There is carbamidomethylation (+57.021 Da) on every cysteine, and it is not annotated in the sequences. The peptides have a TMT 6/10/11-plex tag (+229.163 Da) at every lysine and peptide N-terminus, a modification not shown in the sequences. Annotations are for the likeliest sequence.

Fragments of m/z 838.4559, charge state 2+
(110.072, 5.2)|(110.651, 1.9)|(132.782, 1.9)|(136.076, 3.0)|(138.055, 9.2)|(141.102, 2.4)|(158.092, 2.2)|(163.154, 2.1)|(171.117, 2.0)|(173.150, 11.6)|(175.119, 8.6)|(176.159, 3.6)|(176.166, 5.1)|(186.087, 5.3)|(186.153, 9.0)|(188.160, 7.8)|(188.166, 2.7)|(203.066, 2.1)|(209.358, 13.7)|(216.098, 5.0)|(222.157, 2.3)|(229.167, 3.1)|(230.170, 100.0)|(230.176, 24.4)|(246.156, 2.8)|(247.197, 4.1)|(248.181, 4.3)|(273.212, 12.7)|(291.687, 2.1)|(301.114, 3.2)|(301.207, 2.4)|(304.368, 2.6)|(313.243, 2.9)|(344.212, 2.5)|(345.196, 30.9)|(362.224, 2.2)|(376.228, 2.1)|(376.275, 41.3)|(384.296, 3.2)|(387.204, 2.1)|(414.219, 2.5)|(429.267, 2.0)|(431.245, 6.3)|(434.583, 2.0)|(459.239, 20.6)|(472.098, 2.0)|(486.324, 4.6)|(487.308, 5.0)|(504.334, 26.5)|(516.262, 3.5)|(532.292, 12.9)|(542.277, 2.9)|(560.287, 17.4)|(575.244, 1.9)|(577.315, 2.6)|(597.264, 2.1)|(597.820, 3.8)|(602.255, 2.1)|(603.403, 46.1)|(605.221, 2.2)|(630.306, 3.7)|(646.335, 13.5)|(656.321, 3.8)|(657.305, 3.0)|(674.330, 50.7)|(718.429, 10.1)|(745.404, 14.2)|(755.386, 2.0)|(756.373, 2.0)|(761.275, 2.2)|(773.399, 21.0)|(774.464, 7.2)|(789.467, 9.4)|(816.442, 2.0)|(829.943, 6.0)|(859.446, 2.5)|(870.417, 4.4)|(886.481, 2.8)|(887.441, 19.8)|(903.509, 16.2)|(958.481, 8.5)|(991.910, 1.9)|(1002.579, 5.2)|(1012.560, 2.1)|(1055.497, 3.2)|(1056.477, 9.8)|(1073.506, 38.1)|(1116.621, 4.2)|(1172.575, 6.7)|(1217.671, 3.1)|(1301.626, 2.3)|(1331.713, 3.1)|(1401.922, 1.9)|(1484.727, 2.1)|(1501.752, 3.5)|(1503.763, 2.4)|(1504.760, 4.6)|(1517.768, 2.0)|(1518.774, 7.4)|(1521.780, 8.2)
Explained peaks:
158.09 int(NA-CO)
186.09 int(NA)
216.10 int(NT)
230.17 whole tag
301.11 int(NAD)
345.20 b1
376.28 y1
431.25 a2
459.24 b2
486.32 y2-H2O
487.31 y2-NH3
504.33 y2
532.29 a3
542.28 b3-H2O
560.29 b3
603.40 y3
646.34 a4
656.32 b4-H2O
657.31 b4-NH3
674.33 b4
718.43 y4
745.40 a5
755.39 b5-H2O
756.37 b5-NH3
773.40 b5
789.47 y5
829.94 parent-NH3++
859.45 a6
870.42 b6-NH3
886.48 y6-NH3
887.44 b6
903.51 y6
958.48 b7
1002.58 y7
1055.50 b8-H2O
1056.48 b8-NH3
1073.51 b8
1116.62 y8
1172.58 b9
1217.67 y9
1331.71 y10
Interpretation: DNTNVNADVQK (confidence 99%)
Modified residues: only the fixed ones
Formula: C64[13C]8H120N18[15N]2O25
Precursor error: +1.8 ppm
Intensity explained: 71%
Cleavages seen: 10 of 10
Protein match: E3 ubiquitin-protein ligase MIB1 (MIB1, Q86YT6)
Protein positions: 939-949
Protein's organism: Homo sapiens
Measured neutral mass: 1674.897 Da

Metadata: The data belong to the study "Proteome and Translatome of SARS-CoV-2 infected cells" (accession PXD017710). Material from Homo sapiens was analysed. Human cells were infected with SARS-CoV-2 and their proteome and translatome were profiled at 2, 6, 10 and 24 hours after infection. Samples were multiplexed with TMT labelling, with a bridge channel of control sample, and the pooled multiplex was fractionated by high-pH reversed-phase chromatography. Protease: trypsin. Note that the data were acquired on Q Exactive HF with HCD fragmentation.